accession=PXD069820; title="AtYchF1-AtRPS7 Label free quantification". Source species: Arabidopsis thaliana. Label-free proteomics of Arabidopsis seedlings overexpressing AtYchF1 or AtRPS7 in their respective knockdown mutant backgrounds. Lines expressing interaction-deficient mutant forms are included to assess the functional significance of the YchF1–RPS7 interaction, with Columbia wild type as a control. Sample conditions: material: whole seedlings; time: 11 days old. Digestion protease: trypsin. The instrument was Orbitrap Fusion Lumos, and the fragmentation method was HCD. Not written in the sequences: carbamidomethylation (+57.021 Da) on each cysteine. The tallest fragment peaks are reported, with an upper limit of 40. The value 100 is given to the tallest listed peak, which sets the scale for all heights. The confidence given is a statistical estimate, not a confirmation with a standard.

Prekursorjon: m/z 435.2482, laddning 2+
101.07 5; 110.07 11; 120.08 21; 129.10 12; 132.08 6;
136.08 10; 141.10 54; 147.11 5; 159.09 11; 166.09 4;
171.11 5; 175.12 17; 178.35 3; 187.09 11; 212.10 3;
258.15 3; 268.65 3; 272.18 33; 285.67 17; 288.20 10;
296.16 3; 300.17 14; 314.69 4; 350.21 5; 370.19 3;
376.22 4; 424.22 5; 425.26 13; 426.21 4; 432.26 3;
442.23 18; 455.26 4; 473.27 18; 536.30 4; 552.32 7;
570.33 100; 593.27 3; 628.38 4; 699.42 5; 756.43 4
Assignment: IWPPTQK (confident)
Explained intensity: 52%
Stretches of unproven order: I1-W2, T5-Q6
Ions assigned: 101.07: imm(Q) | 129.10: y1-H2O | 147.11: y1 | 159.09: imm(W) | 258.15: y2-NH3 | 272.18: a2 | 285.67: y5 2+ | 296.16: internal PPT | 300.17: b2 | 370.19: y6-NH3 2+ | 376.22: y3 | 424.22: internal PPTQ | 455.26: y4-H2O | 473.27: y4 | 552.32: y5-H2O | 570.33: y5